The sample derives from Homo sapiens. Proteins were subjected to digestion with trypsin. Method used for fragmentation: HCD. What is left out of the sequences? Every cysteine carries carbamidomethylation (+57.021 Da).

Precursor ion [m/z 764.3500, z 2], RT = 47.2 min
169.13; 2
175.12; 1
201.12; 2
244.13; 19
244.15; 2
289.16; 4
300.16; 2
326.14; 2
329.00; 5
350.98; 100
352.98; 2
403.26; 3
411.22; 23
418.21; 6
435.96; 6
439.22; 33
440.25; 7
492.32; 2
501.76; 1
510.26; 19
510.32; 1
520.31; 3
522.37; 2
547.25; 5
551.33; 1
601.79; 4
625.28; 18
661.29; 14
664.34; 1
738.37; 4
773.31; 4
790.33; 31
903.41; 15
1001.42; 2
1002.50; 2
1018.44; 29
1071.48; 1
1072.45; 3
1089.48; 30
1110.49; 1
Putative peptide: (pyro)-QVDIADIENEENR
Probability: 0.99
Modified residues: cyclisation to pyroglutamate on the N-terminus; Chemical formula: C62H98N18O27; Intensity explained: 61%; Backbone bonds with an ion: 10 of 12
Matched peaks:
- 175.12: y1+
- 289.16: y2+
- 418.21: y3+
- 547.25: y4+
- 661.29: y5+
- 790.33: y6+
- 903.41: y7+
- 1018.44: y8+
- 1089.48: y9+
- 601.79: y10++
- 326.14: b3+
- 439.22: b4+
- 510.26: b5+
- 625.28: b6+
- 738.37: b7+
- 1110.49: b10+
- 773.31: y6-NH3+
- 1001.42: y8-NH3+
- 1071.48: y9-H2O+
- 1072.45: y9-NH3+
- 411.22: a4+
- 300.16: int. DIA